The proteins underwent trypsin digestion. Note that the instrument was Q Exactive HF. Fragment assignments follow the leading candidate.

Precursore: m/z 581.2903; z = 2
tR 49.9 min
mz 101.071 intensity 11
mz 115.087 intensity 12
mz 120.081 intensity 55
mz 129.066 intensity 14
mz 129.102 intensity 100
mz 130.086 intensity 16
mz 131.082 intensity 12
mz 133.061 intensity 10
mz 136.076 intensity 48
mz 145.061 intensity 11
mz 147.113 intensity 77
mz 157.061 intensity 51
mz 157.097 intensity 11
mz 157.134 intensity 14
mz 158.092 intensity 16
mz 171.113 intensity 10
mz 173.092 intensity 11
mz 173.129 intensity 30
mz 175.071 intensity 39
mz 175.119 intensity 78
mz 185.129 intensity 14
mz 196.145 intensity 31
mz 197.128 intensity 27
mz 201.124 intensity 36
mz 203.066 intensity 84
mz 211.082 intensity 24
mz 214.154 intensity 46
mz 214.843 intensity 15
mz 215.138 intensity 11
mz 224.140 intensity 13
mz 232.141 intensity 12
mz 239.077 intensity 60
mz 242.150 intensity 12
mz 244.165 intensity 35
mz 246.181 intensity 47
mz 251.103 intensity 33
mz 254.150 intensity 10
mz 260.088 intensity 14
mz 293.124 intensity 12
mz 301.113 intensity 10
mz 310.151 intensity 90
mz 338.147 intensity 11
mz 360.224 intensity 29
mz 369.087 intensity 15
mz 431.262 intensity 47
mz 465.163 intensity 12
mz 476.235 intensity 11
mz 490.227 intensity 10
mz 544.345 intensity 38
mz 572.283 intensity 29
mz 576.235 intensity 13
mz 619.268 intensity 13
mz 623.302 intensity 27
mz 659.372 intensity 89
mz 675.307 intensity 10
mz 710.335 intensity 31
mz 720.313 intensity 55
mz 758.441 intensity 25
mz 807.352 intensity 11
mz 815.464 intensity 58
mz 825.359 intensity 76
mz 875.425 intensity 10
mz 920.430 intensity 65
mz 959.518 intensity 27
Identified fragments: 175.119 = y1, 920.430 = y8, 720.313 = y6, 214.154 = a2, 572.283 = precursor-H2O^2, 158.092 = y1-NH3, 224.140 = b2-H2O, 619.268 = y5, 242.150 = b2, 101.071 = a1, 490.227 = y4
Proposed peptide: QLSLTEEGER
ID confidence: 0.99
Modified residues: none | Molecular formula: C47H80N14O20 | Precursor mass error: -1.1 ppm | Backbone bonds with an ion: 5 of 9 | Stretches of unproven order: Q1-L2, S3-L4, E7-E9